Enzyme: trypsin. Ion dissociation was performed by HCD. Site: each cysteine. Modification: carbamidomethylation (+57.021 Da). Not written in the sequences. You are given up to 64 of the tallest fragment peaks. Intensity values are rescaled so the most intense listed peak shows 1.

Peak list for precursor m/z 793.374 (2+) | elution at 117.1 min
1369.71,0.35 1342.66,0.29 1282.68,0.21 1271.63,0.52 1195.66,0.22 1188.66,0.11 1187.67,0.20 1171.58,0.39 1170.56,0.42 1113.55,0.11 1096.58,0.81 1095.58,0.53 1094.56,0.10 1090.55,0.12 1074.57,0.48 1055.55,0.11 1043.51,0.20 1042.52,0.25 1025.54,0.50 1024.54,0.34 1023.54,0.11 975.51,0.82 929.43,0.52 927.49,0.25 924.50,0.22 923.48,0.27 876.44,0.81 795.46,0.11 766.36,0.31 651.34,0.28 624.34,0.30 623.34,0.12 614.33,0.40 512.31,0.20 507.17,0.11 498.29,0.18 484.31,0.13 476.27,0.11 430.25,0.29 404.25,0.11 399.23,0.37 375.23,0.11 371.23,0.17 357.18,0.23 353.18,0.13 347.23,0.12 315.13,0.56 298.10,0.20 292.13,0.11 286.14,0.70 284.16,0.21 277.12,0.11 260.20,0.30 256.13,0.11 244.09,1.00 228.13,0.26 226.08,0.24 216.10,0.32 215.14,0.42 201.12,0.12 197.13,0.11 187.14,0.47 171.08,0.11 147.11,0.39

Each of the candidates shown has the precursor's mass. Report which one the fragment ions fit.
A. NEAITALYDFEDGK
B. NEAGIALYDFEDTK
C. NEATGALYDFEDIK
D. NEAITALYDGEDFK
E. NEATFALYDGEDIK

(C)
Compare the matched b and y ions: 6 for A, 5 for B, 13 for C, 6 for D and 8 for E.

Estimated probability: 99%
Annotation: y1 = 147.11; a2 = 216.10; b2-H2O = 226.08; b2 = 244.09; y2 = 260.20; b3-NH3 = 298.10; b3 = 315.13; y3 = 375.23; int DFED = 507.17; y5 = 651.34; y6 = 766.36; y7 = 929.43; y8 = 1042.52; y9 = 1113.55; y10 = 1170.56; y11 = 1271.63; y12 = 1342.66
Probable second peptide in the scan: LGDLLVVGVNSDASVK/2 at m/z 793.44, with b3 = 286.14; b4 = 399.23; y4 = 404.25; b5 = 512.31; y9 = 876.44; y10 = 975.51; y12 = 1187.67